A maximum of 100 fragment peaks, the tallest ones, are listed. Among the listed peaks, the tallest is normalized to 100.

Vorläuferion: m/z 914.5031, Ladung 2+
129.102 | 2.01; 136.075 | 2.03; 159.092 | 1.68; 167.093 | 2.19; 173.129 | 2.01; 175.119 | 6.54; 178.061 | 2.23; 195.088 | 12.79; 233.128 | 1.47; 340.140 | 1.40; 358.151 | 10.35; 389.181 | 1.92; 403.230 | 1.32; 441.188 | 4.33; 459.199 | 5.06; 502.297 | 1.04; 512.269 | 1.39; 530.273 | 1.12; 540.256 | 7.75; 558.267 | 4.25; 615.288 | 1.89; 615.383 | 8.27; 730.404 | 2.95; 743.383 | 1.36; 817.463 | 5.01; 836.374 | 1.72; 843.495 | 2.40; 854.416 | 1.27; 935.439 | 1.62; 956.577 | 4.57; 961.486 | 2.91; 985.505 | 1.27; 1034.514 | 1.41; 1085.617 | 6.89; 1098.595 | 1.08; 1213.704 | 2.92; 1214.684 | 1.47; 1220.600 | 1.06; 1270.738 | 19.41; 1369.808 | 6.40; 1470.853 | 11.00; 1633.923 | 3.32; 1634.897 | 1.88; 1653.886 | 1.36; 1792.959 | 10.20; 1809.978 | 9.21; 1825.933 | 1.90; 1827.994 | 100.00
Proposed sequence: GHYTVGKEIIDLVLDR
Probability correct: 50%
Also possible: GHYTVGKELIDLVLDR (confidence 50%)
These differ only by I and L, which have the same mass.
Measured neutral mass: 1826.992 Da
Peak labels for the leading candidate: imm. Y (136.075); a2 (167.093); y1 (175.119); b2 (195.088); b3-18 (340.140); b3 (358.151); y3 (403.230); b4-18 (441.188); b4 (459.199); y4 (502.297); a5 (530.273); b5-18 (540.256); b5 (558.267); b6 (615.288); y5 (615.383); y6 (730.404); b7 (743.383); y14(2+) (817.463); y7 (843.495); b8-18 (854.416); y8 (956.577); b9 (985.505); y9 (1085.617); b10 (1098.595); y11 (1270.738); y12 (1369.808); y13 (1470.853); y14 (1633.923); b15 (1653.886); p (1827.994)

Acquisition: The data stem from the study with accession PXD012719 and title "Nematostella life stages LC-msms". Source organism: Nematostella vectensis. Protein digestion was performed with trypsin. The instrument in this experiment was Q Exactive. Peaks come from MaxQuant's processed lists, in which most multiply charged fragments are given as 1+.